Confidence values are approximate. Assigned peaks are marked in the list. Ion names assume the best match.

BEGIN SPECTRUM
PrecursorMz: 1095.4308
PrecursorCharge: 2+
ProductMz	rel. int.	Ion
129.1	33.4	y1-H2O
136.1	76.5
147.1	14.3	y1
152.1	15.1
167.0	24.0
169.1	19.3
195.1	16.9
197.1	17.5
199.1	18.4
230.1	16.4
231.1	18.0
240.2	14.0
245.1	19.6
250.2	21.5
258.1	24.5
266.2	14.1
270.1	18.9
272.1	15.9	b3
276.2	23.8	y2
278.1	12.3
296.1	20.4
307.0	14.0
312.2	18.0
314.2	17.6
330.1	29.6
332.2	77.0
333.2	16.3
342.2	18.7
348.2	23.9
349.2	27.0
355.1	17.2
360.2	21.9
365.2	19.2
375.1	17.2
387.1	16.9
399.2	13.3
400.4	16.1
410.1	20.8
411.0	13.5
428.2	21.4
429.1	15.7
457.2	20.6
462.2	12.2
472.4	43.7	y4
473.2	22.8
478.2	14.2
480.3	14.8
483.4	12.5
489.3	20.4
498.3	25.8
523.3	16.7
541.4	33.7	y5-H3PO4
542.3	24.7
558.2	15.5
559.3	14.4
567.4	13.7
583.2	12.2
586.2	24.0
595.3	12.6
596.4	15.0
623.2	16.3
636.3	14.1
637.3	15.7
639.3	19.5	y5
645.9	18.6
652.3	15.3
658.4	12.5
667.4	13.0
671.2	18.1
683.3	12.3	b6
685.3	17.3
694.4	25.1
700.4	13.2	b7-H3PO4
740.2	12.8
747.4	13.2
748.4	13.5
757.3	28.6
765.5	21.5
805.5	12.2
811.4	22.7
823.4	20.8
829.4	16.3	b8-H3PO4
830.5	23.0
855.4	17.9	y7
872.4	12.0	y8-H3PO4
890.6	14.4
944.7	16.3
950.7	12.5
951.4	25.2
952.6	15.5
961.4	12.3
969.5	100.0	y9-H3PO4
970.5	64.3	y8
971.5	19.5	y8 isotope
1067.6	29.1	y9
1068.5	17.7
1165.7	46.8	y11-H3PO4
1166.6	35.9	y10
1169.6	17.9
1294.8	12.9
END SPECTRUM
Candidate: ASLS[Phospho]PM[Oxidation]DEPVPDSES[Phospho]PVEK (prob. 0.80); or ASLS[Phospho]PM[Oxidation]DEPVPDS[Phospho]ESPVEK (prob. 0.15)
Source protein: Microtubule-associated protein 1B (Map1b, P14873) | Organism: Mus musculus

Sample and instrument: Species: Mus musculus. Data were collected on Orbitrap Fusion Lumos. MS2 resolution: low (0.5 m/z tolerance).